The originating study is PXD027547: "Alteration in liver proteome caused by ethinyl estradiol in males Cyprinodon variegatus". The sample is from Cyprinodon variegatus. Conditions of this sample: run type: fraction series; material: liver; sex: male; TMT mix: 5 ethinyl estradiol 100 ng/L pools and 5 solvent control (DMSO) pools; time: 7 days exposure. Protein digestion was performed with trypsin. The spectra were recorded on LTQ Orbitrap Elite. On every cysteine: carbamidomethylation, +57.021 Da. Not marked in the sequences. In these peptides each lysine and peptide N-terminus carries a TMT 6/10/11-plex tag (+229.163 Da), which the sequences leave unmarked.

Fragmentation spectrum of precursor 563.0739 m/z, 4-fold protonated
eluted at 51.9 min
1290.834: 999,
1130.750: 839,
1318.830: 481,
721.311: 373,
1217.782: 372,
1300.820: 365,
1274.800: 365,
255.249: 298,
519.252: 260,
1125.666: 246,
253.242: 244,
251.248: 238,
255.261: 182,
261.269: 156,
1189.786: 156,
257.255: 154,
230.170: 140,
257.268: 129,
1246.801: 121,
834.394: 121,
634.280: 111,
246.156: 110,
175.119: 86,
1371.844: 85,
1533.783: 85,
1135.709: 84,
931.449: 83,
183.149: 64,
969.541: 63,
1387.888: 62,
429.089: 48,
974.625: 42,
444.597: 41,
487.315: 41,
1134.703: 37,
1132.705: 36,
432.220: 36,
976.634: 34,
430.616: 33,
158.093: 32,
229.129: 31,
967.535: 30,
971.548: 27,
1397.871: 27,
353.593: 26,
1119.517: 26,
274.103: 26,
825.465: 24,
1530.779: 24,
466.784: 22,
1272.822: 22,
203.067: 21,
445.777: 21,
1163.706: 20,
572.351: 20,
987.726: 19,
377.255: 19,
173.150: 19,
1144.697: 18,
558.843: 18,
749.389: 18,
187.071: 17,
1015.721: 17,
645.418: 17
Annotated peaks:
175.119 → y1 +R
246.156 → y2 +A
432.220 → y4 +GE
519.252 → y5 +S
634.280 → y6 +D
721.311 → y7 +S
834.394 → y8 +I
931.449 → y9 +P
1015.721 → b3 +KKA
1130.750 → b4 +D
1217.782 → b5 +S
1318.830 → b6 +T
158.093 → y1-NH3
229.129 → y2-NH3
1300.820 → b6-H2O
1397.871 → b7-H2O
987.726 → a3
1189.786 → a5
1290.834 → a6
187.071 → int AD
203.067 → int DS
274.103 → int ADS
230.170 → cleaved tag
Peptide call: KKADSTPISDSGEAR, 0.99
Mods: only the fixed ones
Molecular formula: C87[13C]12H168N23[15N]3O32
Theoretical neutral mass: 2248.2632 Da
Matched intensity: 59%
Bond coverage: 11 of 14
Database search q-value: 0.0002
Neutral mass: 2248.266 Da
Order not shown by the fragments: K1-A3, G12-E13